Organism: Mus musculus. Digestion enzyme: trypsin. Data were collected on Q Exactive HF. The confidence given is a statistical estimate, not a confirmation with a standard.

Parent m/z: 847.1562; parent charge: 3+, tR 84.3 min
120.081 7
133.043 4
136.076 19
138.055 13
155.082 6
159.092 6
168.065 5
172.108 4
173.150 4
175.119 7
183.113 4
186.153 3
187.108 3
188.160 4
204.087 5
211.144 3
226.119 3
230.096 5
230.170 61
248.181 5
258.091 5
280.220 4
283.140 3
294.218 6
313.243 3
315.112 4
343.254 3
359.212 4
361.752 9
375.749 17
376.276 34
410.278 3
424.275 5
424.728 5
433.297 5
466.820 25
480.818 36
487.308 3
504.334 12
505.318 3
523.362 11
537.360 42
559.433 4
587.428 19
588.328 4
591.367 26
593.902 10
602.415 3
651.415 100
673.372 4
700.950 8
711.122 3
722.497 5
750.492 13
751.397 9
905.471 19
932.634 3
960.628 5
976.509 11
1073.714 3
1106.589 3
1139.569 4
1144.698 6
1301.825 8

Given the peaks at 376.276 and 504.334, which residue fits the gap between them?
The gap is 128.058, which matches glutamine (Q), residue mass 128.059.

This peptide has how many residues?
Number of residues: 16.

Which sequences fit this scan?
* [+229.1629]-K[+229.1629]YPLLLDVYAGPC[+57.0215]SQK[+229.1629] (confidence 99%)

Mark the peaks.
376.276  y1
504.334  y2
591.367  y3
751.397  y4
424.728  y5^2
905.471  y6
976.509  y7
1139.569  y8
587.428  b1
294.218  b1^2
750.492  b2
375.749  b2^2
424.275  b3^2
960.628  b4
480.818  b4^2
1073.714  b5
537.360  b5^2
593.902  b6^2
1301.825  b7
651.415  b7^2
700.950  b8^2
487.308  y2-NH3
559.433  a1
722.497  a2
932.634  a4
155.082  int. GP
211.144  int. PL
226.119  int. AGP
230.096  int. PC[+57.0215]-CO
258.091  int. PC[+57.0215]
315.112  int. GPC[+57.0215]
133.043  immonium C(cam)
136.076  immonium Y
230.170  tag ion

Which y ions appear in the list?
y1, y2, y3, y4, y5, y6, y7 and y8.